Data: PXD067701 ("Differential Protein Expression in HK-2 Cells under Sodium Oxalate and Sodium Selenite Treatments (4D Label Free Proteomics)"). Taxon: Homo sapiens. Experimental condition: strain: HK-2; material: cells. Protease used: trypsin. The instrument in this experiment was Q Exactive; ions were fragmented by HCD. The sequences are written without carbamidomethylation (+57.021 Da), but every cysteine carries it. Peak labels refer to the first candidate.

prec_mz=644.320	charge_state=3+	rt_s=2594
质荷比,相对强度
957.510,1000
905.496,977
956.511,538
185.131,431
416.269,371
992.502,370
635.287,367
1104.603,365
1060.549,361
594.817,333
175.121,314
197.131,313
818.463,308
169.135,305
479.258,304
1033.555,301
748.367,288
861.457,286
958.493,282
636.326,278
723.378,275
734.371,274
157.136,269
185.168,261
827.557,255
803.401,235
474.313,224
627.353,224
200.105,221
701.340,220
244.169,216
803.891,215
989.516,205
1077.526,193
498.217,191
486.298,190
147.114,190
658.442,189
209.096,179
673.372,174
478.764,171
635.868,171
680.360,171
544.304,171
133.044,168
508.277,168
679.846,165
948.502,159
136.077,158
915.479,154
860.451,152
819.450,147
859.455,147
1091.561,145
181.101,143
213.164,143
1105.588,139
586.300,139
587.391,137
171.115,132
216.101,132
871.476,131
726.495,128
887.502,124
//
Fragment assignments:
- 175.12: y1 +R
- 498.22: y3 +CY
- 635.29: y4 +H
- 748.37: y5 +L
- 861.46: y6 +I
- 989.52: y7 +Q
- 1060.55: y8 +A
- 594.82: y9 2+ +Q
- 679.85: y11 2+ +GL
- 723.38: y12 2+ +S
- 803.40: y13 2+ +C
- 586.30: y9-NH3 2+
- 209.10: b2-H2O
- 133.04: imm(C(cam))
- 136.08: imm(Y)
Rank 1: EPVCSGLQAQILHCYR (confidence 0.90)
Elemental formula: C82H131N25O25S2 | Calculated monoisotopic mass: 1929.9189 Da | Intensity explained: 23% | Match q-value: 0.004 | Protein match: MICOS complex subunit MIC25 (CHCHD6, Q9BRQ6) | Protein's organism: Homo sapiens | Residues the ladder does not order: E1-V3, G6-L7, C14-Y15